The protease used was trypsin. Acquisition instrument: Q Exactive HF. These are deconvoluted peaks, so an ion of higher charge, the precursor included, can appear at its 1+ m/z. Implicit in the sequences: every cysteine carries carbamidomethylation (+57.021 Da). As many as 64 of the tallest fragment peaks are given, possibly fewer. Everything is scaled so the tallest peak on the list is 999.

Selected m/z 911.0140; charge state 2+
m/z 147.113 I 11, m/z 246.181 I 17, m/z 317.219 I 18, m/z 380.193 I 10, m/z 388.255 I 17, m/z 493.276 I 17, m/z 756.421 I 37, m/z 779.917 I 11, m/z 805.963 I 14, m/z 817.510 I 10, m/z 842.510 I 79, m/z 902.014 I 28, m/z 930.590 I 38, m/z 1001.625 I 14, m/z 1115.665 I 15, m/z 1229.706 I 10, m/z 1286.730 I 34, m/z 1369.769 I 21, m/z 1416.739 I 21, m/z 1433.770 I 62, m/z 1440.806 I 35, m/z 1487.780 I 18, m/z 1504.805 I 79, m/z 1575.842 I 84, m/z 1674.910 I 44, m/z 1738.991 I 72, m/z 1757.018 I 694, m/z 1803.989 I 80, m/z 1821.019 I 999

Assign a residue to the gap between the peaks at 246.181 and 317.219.
Difference 71.038, in line with alanine (A) (residue mass 71.037).

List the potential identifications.
RPIHSILIANNGM[Oxidation]AAVK
Est. probability: 0.99

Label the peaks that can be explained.
147.11 [y1+], 246.18 [y2+], 317.22 [y3+], 388.26 [y4+], 817.51 [b7+], 930.59 [b8+], 1001.63 [b9+], 1115.67 [b10+], 1229.71 [b11+], 1286.73 [b12+], 1433.77 [b13+], 1504.81 [b14+], 1575.84 [b15+], 1674.91 [b16+], 1369.77 [b13-CH4SO+], 1416.74 [b13-NH3+], 1440.81 [b14-CH4SO+], 1487.78 [b14-NH3+], 779.92 [b15-NH3++], 902.01 [p-H2O++], 1821.02 [p+]

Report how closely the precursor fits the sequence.
Taking 911.0118 as the calculated m/z, the error equals +2.4 ppm.

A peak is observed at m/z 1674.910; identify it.
The ion observed at m/z 1674.910 is b16+. It represents the first 16 residues (RPIHSILIANNGMAAV), charge 1+.

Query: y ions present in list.
y1, y2, y3 and y4.